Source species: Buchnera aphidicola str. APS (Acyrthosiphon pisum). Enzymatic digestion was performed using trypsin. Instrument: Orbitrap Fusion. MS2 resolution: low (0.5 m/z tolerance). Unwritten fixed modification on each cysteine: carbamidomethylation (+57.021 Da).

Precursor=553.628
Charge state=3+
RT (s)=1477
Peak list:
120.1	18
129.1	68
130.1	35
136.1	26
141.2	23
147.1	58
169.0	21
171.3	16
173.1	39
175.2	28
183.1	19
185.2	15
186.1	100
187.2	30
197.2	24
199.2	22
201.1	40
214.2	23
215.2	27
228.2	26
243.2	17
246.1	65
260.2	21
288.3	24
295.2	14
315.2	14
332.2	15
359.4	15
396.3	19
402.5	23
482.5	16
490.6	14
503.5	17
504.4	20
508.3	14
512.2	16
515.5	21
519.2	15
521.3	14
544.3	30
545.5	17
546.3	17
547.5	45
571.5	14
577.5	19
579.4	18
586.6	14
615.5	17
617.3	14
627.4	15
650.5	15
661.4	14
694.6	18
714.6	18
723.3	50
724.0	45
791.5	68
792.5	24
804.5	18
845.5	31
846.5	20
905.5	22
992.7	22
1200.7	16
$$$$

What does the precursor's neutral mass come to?
1657.862 Da, found by subtracting 1.00728 from the m/z and multiplying the difference by 3.

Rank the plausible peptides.
NVGCGKDHTIFAIVK
Conf.: very high, 99%

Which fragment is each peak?
F immonium: 120.1
y1-H2O+: 129.1
y1+: 147.1
a2+: 186.1
b2+: 214.2
y2-H2O+: 228.2
a3+: 243.2
y2+: 246.1
y3+: 359.4
y7++: 396.3
precursor-H2O+++: 547.5
y5+ or y10-H2O++: 577.5
y10++: 586.6
y13++: 723.3
y7+: 791.5
y7+ iso1: 792.5

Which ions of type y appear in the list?
y1, y2, y3, y7, y10 and y13.

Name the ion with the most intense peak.
The peak at m/z 186.1 is assigned to a2+, which represents the first 2 residues (NV), charge 1+, minus CO.

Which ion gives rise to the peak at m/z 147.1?
mz=147.1; ion=y1+; description=the last residue (K), charge 1+